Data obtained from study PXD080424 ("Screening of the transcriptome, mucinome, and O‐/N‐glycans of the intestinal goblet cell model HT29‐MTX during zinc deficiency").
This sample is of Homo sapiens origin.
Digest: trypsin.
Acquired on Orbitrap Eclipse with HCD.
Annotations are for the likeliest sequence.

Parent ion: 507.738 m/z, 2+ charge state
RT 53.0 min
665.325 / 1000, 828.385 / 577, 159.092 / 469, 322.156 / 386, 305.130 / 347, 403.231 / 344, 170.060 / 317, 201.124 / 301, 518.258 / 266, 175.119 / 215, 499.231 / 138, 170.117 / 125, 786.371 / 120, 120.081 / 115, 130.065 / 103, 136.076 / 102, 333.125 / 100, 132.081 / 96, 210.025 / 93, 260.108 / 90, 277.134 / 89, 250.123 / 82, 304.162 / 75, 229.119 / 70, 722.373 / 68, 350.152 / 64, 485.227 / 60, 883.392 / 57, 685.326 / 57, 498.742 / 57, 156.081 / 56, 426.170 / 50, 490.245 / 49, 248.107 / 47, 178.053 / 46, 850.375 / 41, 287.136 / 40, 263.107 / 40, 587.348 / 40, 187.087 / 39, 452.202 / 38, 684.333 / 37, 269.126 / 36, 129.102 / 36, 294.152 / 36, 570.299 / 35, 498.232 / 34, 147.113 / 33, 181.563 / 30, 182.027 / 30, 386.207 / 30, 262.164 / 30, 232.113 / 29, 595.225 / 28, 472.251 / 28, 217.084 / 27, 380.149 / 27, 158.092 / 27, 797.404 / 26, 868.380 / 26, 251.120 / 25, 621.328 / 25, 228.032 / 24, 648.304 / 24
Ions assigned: 120.08 F immonium, 136.08 Y immonium, 158.09 y1-NH3, 159.09 W immonium, 175.12 y1, 201.12 int VE-CO, 229.12 int VE, 251.12 y4-NH3++, 287.14 y2-NH3, 304.16 y2, 322.16 a2, 350.15 b2, 386.21 y3-NH3, 403.23 y3, 426.17 int YFD, 518.26 y4, 648.30 y5-NH3, 665.33 y5, 828.39 y6
Likeliest peptide: WYFDVER
Est. probability: 0.99
Calculated monoisotopic mass: 1013.4607 Da | Explained intensity: 58% | Organism: Homo sapiens | Precursor neutral mass: 1013.461 Da | Order not shown by the fragments: none